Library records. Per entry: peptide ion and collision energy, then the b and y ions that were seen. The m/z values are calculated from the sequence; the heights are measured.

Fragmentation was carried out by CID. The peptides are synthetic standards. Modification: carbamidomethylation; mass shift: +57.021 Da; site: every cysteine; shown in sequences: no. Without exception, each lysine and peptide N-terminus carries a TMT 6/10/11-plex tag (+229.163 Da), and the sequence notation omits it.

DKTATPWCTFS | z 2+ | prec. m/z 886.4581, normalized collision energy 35
345.197 17 b1
488.297 16 b5++
514.197 9 y4
536.824 3 b6++
629.863 32 b7++
700.276 2 y5
702.455 7 b2
709.879 66 b8++
714.363 3 y10++
760.403 67 b9++
797.329 43 y6
803.503 12 b3
833.937 70 b10++
874.540 15 b4
898.376 7 y7
969.413 1 y8
975.588 100 b5
1070.461 2 y9
1072.640 2 b6
1258.720 23 b7
1418.750 4 b8
1427.719 18 y10
1519.798 1 b9

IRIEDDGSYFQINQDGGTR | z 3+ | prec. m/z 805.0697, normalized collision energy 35
250.181 2 b2++
276.167 2 y2
343.254 2 b1
371.245 7 b4++
390.210 38 y4
428.758 33 b5++
486.272 74 b6++
499.355 1 b2
505.237 10 y5
514.782 1 b7++
558.298 10 b8++
568.278 3 y10++
633.295 10 y6
639.830 33 b9++
649.810 1 y11++
713.364 44 b10++
721.837 13 y13++
741.482 5 b4
747.338 50 y7
777.393 100 b11++
779.350 5 y14++
833.936 26 b12++
836.864 1 y15++
856.509 5 b5
860.422 39 y8
890.957 20 b13++
954.986 7 b14++
971.536 21 b6
988.481 20 y9
1012.500 76 b15++
1028.557 2 b7
1035.977 1 y18++
1041.010 2 b16++
1069.521 2 b17++
1115.589 7 b8
1120.045 6 b18++
1135.549 14 y10
1278.653 9 b9
1298.612 2 y11
1425.721 11 b10
1442.666 21 y13
1553.780 3 b11
1557.693 5 y14
1666.864 1 b12

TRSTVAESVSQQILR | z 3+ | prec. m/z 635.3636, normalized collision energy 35
201.147 2 y3++
244.163 4 b2++
287.679 3 b3++
288.203 8 y2
329.206 3 y5++
331.218 2 b1
338.203 6 b4++
372.722 2 y6++
387.737 9 b5++
401.287 11 y3
422.256 2 y7++
423.256 17 b6++
465.772 3 y8++
487.319 6 b2
487.777 52 b7++
529.346 23 y4
530.293 8 y9++
531.293 69 b8++
565.812 5 y10++
574.351 4 b3
580.827 49 b9++
615.346 26 y11++
624.343 25 b10++
657.404 21 y5
665.870 3 y12++
675.399 3 b4
688.373 26 b11++
709.386 4 y13++
744.436 100 y6
752.402 52 b12++
774.467 7 b5
787.436 5 y14++
808.944 43 b13++
843.505 25 y7
845.504 8 b6
865.486 33 b14++
930.537 44 y8
974.547 8 b7
1059.579 9 y9
1061.579 9 b8
1130.616 8 y10
1160.647 4 b9
1229.685 3 y11
1247.679 1 b10
1330.733 1 y12
1375.738 2 b11
1417.765 2 y13

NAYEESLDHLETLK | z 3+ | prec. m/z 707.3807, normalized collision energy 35
344.213 3 b1
376.276 32 y1
415.250 4 b2
416.771 1 y5++
485.300 23 y6++
489.360 21 y2
542.814 4 y7++
578.314 7 b3
590.407 41 y3
599.356 2 y8++
642.872 13 y9++
644.804 100 b9++
701.346 13 b10++
719.450 69 y4
765.867 48 b11++
771.914 2 y11++
816.391 12 b12++
832.534 35 y5
836.399 17 b5
853.446 3 y12++
872.933 8 b13++
888.964 2 y13++
923.431 7 b6
969.593 5 y6
1036.515 7 b7
1084.620 3 y7
1151.542 45 b8

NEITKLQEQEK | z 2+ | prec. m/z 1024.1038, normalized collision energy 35
344.213 18 b1
376.276 78 y1
445.743 2 y5++
473.256 55 b2
505.318 29 y2
522.826 6 b5++
579.368 4 b6++
586.340 47 b3
633.377 72 y3
643.398 12 b7++
680.914 19 y7++
687.387 14 b4
707.919 17 b8++
731.438 2 y8++
762.419 58 y4
771.948 13 b9++
787.980 72 y9++
836.470 43 b10++
852.501 36 y10++
890.478 90 y5
1003.562 100 y6
1044.645 65 b5
1157.729 86 b6
1285.788 61 b7
1360.820 32 y7
1414.831 68 b8
1461.868 99 y8
1542.889 47 b9
1574.952 47 y9
1671.932 71 b10
1703.994 21 y10

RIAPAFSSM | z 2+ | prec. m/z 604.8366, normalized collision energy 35
237.090 20 y2
324.122 5 y3
334.226 8 b4++
369.745 21 b5++
386.271 16 b1
443.279 52 b6++
471.191 7 y4
486.795 99 b7++
499.355 13 b2
530.311 100 b8++
542.228 11 y5
570.393 46 b3
639.281 28 y6
667.445 3 b4
710.318 18 y7
738.482 36 b5
823.402 2 y8
885.551 52 b6
972.583 28 b7
1059.615 10 b8